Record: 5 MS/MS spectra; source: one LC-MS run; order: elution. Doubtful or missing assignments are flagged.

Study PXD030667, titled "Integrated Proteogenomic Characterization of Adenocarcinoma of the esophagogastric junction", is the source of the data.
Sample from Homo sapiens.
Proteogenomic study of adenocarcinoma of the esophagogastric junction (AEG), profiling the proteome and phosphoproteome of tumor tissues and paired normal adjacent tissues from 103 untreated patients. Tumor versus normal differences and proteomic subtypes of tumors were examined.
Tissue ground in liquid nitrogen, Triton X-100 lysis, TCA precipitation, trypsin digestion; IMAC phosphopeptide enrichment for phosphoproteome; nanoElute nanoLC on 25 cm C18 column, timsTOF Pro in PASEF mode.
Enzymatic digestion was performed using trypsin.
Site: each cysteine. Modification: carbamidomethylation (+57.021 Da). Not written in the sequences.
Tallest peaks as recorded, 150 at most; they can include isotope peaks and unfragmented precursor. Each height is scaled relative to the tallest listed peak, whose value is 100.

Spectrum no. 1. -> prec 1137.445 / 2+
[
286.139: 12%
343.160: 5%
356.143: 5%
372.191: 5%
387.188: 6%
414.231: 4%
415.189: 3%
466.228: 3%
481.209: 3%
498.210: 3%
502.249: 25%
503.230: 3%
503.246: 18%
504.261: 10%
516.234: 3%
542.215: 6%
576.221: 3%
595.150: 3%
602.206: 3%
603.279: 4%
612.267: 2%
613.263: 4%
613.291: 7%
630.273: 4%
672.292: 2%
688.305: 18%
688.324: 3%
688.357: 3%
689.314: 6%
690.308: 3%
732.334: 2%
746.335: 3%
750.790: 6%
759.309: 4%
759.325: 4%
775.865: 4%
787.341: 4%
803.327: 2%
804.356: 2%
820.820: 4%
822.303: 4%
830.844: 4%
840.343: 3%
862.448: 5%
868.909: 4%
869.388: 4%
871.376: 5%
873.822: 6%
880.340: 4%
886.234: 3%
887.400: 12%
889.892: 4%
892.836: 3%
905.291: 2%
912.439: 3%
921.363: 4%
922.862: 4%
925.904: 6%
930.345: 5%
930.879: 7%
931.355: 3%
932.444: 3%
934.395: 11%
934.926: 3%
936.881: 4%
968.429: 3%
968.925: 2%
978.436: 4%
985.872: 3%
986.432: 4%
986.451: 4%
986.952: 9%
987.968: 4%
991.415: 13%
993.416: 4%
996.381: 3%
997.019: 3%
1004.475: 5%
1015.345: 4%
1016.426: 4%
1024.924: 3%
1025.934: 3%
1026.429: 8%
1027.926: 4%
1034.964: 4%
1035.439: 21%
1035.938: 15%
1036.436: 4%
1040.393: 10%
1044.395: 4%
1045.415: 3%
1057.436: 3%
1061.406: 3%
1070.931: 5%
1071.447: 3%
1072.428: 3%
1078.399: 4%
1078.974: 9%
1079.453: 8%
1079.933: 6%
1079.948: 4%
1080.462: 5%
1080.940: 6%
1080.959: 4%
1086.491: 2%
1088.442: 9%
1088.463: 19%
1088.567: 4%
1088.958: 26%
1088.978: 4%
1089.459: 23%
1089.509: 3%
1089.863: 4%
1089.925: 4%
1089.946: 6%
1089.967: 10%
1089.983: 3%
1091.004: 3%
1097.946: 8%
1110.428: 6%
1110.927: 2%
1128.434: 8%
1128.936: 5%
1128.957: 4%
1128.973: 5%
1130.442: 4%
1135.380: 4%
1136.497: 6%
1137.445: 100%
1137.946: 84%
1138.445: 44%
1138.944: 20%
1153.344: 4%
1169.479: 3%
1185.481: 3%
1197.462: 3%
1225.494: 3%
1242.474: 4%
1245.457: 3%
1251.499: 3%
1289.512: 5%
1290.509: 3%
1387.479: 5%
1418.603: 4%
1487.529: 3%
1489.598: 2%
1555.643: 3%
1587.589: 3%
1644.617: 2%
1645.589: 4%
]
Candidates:
1. DAVETNEKS[Phospho]NDSTDGEPEEK, 0.95
Formula: C86H137N24O46P
Bonds covered: 13 of 19
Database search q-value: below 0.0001
Measured neutral mass: 2272.875 Da
Order taken from the database: S9-D11, S12-T13, P17-K20
Fragment ions: b_3 (286.139); internal-EPE (356.143); y_3-18 (387.188); b_4 (415.189); b_5-18 (498.210); y_4 (502.249); b_5 (516.234); b_10-17^2 (576.221); b_6-18 (612.267); y_5-18 (613.291); b_6 (630.273); y_6 (688.324); b_7 (759.309); y_7 (803.327); b_15^2 (822.303); y_15-98^2 (830.844); b_8-18 (869.388); b_8 (887.400); y_16-18^2 (921.363); y_16^2 (930.345); y_17-18^2 (985.872); y_9 (991.415); y_18^2 (1044.395); y_19-18^2 (1070.931); y_19^2 (1079.933); y_10-18 (1088.442); precursor-98^2 (1088.463); precursor-98^2 isotope (1088.958); precursor-98^2 2nd isotope (1089.459); precursor-18^2 (1128.434); precursor-18^2 isotope (1128.936); precursor-17^2 (1128.957); precursor^2 (1137.445); precursor^2 isotope (1137.946); precursor^2 2nd isotope (1138.445); precursor^2 3rd isotope (1138.944); b_11-98 (1185.481); y_12-98 (1289.512); y_12-98 isotope (1290.509); y_12 (1387.479); y_14 (1644.617)

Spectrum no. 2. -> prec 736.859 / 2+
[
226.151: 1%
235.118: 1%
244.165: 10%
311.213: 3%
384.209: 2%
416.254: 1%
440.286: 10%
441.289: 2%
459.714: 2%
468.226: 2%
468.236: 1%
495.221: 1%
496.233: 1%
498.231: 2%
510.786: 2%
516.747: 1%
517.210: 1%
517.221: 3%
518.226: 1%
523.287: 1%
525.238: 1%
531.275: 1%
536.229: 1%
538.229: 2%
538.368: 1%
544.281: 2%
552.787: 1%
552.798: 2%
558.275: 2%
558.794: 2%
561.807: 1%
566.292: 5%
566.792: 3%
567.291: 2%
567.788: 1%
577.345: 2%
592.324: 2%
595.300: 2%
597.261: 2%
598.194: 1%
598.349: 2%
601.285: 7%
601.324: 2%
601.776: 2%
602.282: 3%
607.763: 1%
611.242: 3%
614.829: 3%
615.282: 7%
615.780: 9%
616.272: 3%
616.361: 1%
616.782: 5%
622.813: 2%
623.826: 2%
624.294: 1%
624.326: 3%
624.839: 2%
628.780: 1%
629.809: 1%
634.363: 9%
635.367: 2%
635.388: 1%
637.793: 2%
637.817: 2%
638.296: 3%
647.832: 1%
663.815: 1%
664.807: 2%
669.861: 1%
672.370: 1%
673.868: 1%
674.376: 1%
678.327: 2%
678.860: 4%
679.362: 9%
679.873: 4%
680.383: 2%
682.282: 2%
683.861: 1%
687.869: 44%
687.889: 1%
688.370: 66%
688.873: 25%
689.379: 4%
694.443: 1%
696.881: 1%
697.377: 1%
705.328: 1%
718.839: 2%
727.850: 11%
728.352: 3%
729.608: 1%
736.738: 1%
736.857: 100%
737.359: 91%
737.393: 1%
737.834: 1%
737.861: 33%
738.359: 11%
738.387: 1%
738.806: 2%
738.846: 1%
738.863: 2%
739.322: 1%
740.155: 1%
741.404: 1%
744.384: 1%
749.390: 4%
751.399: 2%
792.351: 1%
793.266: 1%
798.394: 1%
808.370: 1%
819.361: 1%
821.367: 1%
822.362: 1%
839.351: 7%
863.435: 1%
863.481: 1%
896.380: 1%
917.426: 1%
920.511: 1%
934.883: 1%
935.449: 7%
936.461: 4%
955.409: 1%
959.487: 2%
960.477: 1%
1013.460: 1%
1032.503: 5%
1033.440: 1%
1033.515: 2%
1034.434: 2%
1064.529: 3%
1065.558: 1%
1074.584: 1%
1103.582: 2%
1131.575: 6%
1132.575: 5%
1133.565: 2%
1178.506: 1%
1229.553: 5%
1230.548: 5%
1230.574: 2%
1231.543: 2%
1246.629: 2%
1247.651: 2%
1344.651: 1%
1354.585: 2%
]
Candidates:
1. KIS[Phospho]SDLDGHPVPK, 0.95
Formula: C61H102N17O23P
Bonds covered: 9 of 12
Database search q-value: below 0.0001
Measured neutral mass: 1471.703 Da
Order taken from the database: K1-I2, S4-D5, P10-V11
Fragment ions: internal-HP (235.118); y_2 (244.165); y_4 (440.286); y_4 isotope (441.289); b_9-98^2 (468.236); b_9^2 (517.221); b_11-98^2 (566.292); b_11-98^2 isotope (566.792); b_11-98^2 2nd isotope (567.291); y_5 (577.345); y_11-17^2 (607.763); b_5 (611.242); b_11^2 (615.282); b_11^2 isotope (615.780); y_11^2 (616.272); y_12-98^2 (623.826); y_12-98^2 isotope (624.326); y_6 (634.363); y_6 isotope (635.367); b_12^2 (663.815); precursor-98^2 (687.869); precursor-98^2 isotope (688.370); precursor-98^2 2nd isotope (688.873); precursor-98^2 3rd isotope (689.379); precursor-18^2 (727.850); precursor-18^2 isotope (728.352); precursor^2 (736.857); precursor^2 isotope (737.359); precursor^2 2nd isotope (737.861); precursor^2 3rd isotope (738.359); y_7 (749.390); b_8-98 (798.394); b_7 (839.351); b_8 (896.380); b_9-98 (935.449); b_9-98 isotope (936.461); y_9-18 (959.487); y_9-17 (960.477); b_10-98 (1032.503); b_9 (1033.440); b_10-98 isotope (1033.515); y_10 (1064.529); b_11-98 (1131.575); b_11-98 isotope (1132.575); y_11-98 (1133.565); b_11 (1229.553); b_11 isotope (1230.548); b_11 2nd isotope (1231.543); y_12-98 (1246.629)

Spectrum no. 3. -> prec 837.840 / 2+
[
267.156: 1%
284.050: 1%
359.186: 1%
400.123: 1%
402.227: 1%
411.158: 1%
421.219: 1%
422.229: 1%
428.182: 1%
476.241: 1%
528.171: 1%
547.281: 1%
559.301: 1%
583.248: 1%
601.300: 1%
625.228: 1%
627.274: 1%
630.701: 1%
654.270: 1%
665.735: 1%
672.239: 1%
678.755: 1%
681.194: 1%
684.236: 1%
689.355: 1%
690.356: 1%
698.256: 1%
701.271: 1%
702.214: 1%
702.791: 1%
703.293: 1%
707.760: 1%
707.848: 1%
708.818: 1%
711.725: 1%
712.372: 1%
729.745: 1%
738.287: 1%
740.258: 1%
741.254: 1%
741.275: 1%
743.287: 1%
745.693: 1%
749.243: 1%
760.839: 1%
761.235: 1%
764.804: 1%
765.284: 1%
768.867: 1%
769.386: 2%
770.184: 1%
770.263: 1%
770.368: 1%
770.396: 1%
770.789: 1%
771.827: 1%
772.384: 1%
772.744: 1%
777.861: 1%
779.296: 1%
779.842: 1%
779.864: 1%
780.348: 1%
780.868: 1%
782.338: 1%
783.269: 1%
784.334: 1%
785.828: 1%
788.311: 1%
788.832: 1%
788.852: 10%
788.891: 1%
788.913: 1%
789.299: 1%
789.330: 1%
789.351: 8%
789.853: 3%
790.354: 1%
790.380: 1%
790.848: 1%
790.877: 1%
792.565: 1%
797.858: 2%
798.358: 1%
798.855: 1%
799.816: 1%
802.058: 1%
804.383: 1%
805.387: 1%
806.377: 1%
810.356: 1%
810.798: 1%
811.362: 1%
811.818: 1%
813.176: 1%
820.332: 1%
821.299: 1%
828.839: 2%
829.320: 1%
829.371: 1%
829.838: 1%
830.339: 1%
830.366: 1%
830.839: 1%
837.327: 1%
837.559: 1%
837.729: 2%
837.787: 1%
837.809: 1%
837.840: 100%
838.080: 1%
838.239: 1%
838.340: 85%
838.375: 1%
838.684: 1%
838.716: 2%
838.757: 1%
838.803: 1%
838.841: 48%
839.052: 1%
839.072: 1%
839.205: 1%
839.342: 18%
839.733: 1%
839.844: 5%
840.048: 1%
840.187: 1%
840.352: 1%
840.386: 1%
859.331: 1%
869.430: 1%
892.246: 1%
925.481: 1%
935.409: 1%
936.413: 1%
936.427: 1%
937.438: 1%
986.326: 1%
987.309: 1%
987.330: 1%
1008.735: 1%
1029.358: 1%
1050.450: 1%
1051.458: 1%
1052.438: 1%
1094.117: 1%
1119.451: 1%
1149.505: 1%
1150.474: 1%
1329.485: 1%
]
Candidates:
1. S[Phospho]RSDVDMDAAAEATR, 0.45
2. SRS[Phospho]DVDMDAAAEATR, 0.45
These differ only in where the modification sits.
Measured neutral mass: 1673.665 Da
Fragment ions (top candidate): b_4-98 (428.182); y_4 (476.241); y_5 (547.281); y_6-17 (601.300); b_5 (625.228); y_7 (689.355); y_7 isotope (690.356); b_6 (740.258); precursor-98^2 (788.852); y_8 (804.383); precursor-18^2 (828.839); precursor-17^2 (829.320); precursor^2 (837.840); precursor^2 isotope (838.340); y_9 (935.409); y_9 isotope (936.413); b_8 (986.326); y_10 (1050.450); y_10 isotope (1051.458); y_11 (1149.505)

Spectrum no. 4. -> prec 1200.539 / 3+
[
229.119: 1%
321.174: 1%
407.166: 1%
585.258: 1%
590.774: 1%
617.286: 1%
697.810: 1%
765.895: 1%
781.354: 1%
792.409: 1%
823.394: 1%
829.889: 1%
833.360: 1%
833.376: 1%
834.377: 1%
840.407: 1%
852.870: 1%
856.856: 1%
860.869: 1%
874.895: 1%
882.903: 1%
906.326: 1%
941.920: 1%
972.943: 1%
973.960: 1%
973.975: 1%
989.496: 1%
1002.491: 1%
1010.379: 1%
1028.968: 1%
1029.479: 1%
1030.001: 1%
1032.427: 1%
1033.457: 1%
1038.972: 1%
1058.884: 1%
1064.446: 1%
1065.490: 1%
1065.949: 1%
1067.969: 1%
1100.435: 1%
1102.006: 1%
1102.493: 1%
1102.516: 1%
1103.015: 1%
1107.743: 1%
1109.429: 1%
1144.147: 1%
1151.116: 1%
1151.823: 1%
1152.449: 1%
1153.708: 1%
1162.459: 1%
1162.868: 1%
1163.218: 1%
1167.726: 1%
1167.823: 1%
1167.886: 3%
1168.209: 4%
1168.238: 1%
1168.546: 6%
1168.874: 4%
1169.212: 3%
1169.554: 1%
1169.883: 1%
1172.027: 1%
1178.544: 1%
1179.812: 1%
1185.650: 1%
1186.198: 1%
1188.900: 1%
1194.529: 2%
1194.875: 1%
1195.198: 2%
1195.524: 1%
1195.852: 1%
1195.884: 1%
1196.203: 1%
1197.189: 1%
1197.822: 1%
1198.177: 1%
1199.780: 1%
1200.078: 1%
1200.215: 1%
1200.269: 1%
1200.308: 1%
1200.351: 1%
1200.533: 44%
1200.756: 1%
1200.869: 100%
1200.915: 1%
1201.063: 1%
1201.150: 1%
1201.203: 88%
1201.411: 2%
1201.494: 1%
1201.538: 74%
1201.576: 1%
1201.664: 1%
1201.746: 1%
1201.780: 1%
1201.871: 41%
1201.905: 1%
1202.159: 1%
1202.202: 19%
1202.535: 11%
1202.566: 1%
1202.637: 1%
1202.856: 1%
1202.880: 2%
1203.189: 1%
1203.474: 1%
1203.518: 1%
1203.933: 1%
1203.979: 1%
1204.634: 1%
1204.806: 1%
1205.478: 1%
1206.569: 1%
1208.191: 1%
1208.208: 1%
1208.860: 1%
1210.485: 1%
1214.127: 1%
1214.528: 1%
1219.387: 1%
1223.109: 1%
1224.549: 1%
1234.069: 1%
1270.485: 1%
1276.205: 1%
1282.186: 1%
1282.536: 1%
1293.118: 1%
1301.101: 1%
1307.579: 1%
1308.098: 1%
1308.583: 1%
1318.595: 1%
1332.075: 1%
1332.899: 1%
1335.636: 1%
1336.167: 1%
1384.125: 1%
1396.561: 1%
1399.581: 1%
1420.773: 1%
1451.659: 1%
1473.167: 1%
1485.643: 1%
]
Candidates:
1. YRPENTPEPVSTSVSHYGAEPTTVS[Phospho]PCPSSSAK, 0.40
2. LSATTVATERYSLLYISSSQTTDS[Phospho]GVYFCAVE, 0.15
3. none of these, 0.45
The evidence is split between these peptides.
Measured neutral mass: 3598.595 Da
Fragment ions (top candidate): y_8 (833.376); b_7-18 (840.407); b_16-17^2 (882.903); b_17^2 (972.943); precursor-98^3 (1167.886); precursor-18^3 (1194.529); precursor^3 (1200.533); precursor^3 isotope (1200.869); b_25^2 (1384.125)

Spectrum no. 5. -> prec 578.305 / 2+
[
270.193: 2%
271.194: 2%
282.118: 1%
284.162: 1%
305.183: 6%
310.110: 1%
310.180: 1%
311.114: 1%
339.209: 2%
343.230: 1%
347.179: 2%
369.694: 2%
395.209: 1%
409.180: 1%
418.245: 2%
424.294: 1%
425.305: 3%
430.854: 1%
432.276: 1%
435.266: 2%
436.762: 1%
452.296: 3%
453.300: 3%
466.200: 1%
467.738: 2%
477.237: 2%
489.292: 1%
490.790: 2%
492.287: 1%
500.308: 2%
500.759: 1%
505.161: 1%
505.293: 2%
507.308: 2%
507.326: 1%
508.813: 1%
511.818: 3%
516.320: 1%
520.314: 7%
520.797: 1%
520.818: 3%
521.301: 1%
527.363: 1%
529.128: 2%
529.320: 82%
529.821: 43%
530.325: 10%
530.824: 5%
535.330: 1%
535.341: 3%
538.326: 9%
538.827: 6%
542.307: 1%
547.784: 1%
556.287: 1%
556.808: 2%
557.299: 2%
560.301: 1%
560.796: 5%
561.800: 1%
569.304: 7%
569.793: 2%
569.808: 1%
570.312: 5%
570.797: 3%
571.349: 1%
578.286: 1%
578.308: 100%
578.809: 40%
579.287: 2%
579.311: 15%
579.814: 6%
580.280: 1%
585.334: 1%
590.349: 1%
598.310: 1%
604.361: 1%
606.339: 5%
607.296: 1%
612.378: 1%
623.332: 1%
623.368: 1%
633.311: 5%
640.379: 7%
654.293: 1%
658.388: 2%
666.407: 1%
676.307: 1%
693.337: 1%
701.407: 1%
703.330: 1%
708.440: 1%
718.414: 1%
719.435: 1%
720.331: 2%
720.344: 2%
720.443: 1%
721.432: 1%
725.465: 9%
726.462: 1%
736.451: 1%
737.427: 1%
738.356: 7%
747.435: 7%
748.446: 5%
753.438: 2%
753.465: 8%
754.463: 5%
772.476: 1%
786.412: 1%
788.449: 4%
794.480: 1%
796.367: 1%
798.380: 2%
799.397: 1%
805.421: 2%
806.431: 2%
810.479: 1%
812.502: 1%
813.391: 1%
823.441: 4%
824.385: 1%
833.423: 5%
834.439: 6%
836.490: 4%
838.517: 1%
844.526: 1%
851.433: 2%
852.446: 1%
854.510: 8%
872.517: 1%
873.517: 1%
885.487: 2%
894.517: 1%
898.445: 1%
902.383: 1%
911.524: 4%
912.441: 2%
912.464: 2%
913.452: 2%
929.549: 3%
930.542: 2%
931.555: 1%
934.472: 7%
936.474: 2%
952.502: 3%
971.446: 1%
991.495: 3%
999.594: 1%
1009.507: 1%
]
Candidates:
1. RLS[Phospho]ITSLTGK, 0.99
Formula: C46H87N14O18P
Bonds covered: 8 of 9
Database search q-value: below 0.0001
Measured neutral mass: 1154.595 Da
Order taken from the database: R1-L2
Fragment ions: b_2 (270.193); y_3 (305.183); b_3-98 (339.209); b_4-98 (452.296); b_8-18^2 (467.738); y_5 (505.293); precursor-98^2 (529.320); precursor-98^2 isotope (529.821); precursor-98^2 2nd isotope (530.325); precursor-98^2 3rd isotope (530.824); precursor-18^2 (569.304); precursor-17^2 (569.793); precursor-18^2 isotope (569.808); precursor^2 (578.308); precursor^2 isotope (578.809); precursor^2 2nd isotope (579.311); precursor^2 3rd isotope (579.814); y_6 (606.339); b_5-18 (633.311); b_6-98 (640.379); y_7-18 (701.407); y_7 (719.435); b_6-18 (720.344); y_7 isotope (720.443); b_6 (738.356); b_7-98 (753.465); b_7-98 isotope (754.463); y_8-98 (788.449); a_7 (823.441); b_7-18 (833.423); b_7 (851.433); b_8-98 (854.510); b_9-98 (911.524); b_8-18 (934.472); b_8 (952.502); b_9-18 (991.495); b_9 (1009.507)